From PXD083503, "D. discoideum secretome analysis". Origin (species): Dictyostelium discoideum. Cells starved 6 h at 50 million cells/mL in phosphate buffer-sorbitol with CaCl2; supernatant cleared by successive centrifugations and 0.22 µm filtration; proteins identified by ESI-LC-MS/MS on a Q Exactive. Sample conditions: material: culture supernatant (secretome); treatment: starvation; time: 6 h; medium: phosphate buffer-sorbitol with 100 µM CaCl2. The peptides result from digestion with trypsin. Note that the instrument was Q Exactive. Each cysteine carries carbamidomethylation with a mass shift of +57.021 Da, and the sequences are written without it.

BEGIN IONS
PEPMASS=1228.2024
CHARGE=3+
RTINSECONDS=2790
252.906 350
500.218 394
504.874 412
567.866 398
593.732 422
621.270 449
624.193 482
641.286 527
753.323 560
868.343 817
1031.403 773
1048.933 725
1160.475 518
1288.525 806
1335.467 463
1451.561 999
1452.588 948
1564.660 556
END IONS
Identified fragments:
753.323,y6
868.343,y7
1031.403,y8
1288.525,y10
1451.561,y11
1564.660,y12
1048.933,y17^2
641.286,b5
Candidate: TNYYVYQSNQPEVPANSYIYEQYDSTCETR (90%)
Modifications: only the fixed ones
Monoisotopic mass: 3681.5842 Da
Explained intensity: 54%
Protein: Uncharacterized protein (DDB_G0288931, Q54I85)
Position in protein: 97-126
Measured neutral mass: 3681.585 Da